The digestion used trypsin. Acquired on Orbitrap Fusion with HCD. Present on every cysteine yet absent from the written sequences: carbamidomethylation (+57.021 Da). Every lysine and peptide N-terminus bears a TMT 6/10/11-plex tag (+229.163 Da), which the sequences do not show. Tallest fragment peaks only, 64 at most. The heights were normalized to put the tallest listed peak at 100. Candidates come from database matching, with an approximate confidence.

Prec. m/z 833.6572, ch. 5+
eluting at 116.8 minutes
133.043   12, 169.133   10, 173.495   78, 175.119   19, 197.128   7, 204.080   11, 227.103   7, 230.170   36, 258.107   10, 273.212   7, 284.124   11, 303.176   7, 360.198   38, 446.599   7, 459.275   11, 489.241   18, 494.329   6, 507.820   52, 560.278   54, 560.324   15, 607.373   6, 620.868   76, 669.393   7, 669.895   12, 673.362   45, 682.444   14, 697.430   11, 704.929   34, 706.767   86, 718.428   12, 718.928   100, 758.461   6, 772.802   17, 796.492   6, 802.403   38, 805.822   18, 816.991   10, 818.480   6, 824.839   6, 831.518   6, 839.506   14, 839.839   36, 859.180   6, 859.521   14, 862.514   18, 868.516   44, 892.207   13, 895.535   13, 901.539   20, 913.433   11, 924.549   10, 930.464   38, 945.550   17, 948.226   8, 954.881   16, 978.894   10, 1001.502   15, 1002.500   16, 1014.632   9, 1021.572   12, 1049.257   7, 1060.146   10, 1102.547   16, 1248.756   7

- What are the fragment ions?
  175.119 y1 +R; 303.176 y2 +Q; 360.198 y3 +G; 489.241 y4 +E; 560.278 y5 +A; 673.362 y6 +L; 802.403 y7 +E; 930.464 y8 +Q; 1001.502 y9 +A; 1102.547 y10 +T; 459.275 b3 +ASA; 560.324 b4 +T; 1014.632 b6 +PK; 507.820 b6^2; 620.868 b8^2 +PE; 669.393 b9^2 +P; 718.928 b10^2 +V; 816.991 b12^2 +PV; 706.767 b14^3 +QK; 772.802 b16^3 +PT; 805.822 b17^3 +V; 839.506 b18^3 +T; 868.516 b19^3 +S; 901.539 b20^3 +V; 954.881 b21^3 +C; 1021.572 b23^3 +AE; 913.433 y8-NH3; 273.212 a1; 169.133 internal PV-CO; 197.128 internal PV; 227.103 internal PE; 258.107 internal QE; 682.444 internal PVQK; 133.043 C(cam) immonium; 230.170 cleaved tag; 839.839 b18^3 13C; 1002.500 y9 13C

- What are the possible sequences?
  1. ASATPKPEPVPVQKPTVTSVCAETAQELAEGQR - secure, 99%

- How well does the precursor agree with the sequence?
  The mass error is -0.2 ppm, as the calculated m/z is 833.6574.

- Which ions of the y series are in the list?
  y1, y2, y3, y4, y5, y6, y7, y8, y9 and y10.

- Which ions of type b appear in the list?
  b3, b4, b6, b8, b9, b10, b12, b14, b16, b17, b18, b19, b20, b21 and b23.

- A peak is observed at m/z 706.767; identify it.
  The identity of the m/z 706.767 peak is b14^3: the first 14 residues (ASATPKPEPVPVQK), charge 3+.